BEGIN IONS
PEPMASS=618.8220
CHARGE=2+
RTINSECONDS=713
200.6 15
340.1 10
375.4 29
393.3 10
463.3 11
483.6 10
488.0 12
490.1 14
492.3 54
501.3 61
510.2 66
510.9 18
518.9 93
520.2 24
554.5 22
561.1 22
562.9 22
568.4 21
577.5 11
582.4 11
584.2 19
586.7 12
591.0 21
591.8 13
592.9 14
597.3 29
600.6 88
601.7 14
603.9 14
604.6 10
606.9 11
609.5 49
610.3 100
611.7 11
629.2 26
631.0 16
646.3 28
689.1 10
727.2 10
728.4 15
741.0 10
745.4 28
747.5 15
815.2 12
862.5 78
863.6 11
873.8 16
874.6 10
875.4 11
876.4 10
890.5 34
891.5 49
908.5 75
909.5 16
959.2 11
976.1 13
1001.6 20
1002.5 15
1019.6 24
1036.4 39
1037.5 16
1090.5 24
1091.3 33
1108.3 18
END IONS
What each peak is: 490.1 (y(4)), 646.3 (y(5) +R), 745.4 (y(6) +V), 908.5 (y(7) +Y), 1036.4 (y(8) +Q), 518.9 (y(8) 2+), 492.3 (b(4)), 747.5 (b(6) +VR), 862.5 (b(7) +D), 1090.5 (b(9) +NN), 610.3 (prec-H2O 2+), 863.6 (b(7) 13C), 909.5 (y(7) 13C), 1037.5 (y(8) 13C)
Peptide call: SIQYVRDNNK (prob. 0.99)
Theoretical neutral mass: 1235.6258 Da
Mass error: +2.9 ppm
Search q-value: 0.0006
Protein's organism: Trichococcus patagoniensis
Measured neutral mass: 1235.629 Da
Stretches of unproven order: S1-I2

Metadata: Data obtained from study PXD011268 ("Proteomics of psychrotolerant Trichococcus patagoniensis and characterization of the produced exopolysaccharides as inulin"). Sample origin: Trichococcus patagoniensis. Recorded for this sample: strain: DSM 18806T; material: cells; treatment: growth at 30 °C; extract: French press lysate, in-gel tryptic digest; fraction: gel slice d. Cleavage enzyme: trypsin. Acquisition: CID on LTQ Orbitrap. MS2 resolution: low (0.5 m/z tolerance).